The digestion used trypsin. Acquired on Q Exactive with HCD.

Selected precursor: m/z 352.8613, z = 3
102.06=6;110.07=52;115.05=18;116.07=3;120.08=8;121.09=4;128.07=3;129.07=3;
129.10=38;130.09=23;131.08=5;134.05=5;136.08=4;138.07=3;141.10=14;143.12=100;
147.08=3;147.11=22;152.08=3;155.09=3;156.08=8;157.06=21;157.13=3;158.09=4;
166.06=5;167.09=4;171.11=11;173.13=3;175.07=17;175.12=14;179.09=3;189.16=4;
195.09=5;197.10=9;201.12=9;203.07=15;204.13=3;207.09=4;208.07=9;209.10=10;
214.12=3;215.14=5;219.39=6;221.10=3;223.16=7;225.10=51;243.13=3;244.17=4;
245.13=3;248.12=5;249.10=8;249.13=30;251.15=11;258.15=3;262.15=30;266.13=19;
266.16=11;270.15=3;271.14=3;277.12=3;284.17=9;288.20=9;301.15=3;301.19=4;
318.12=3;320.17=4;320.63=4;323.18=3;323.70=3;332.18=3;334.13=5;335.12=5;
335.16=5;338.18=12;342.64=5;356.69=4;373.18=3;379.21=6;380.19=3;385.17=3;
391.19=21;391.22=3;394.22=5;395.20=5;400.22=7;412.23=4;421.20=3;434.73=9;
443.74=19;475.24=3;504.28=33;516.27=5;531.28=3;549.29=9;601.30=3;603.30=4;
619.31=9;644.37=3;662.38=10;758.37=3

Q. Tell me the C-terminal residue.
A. Lysine (K)

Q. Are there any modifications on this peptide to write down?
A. No, there is none to report.

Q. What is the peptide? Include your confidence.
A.
* GLSHLHQHK, probability 99%

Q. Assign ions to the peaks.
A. imm(H) 110.07, y1-H2O 129.10, y1-NH3 130.09, a2 143.12, y1 147.11, b2 171.11, b3 258.15, y2-H2O 266.16, y2 284.17, internal LSH-H2O 320.17, b6 2+ 323.18, internal LSH 338.18, internal LHQ 379.21, y3-H2O 394.22, b4 395.20, y6 2+ 400.22, y3 412.23, y7-H2O 2+ 434.73, y7 2+ 443.74, internal SHLH 475.24, internal HLHQ 516.27, y4-H2O 531.28, y4 549.29, y5 662.38

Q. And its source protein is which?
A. TRAF2 and NCK-interacting protein kinase (TNIK, Q9UKE5), residues 140 to 148.

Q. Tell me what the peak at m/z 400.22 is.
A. The peak at m/z 400.22 is the ion y6 2+, which here means the last 6 residues (HLHQHK), charge 2+.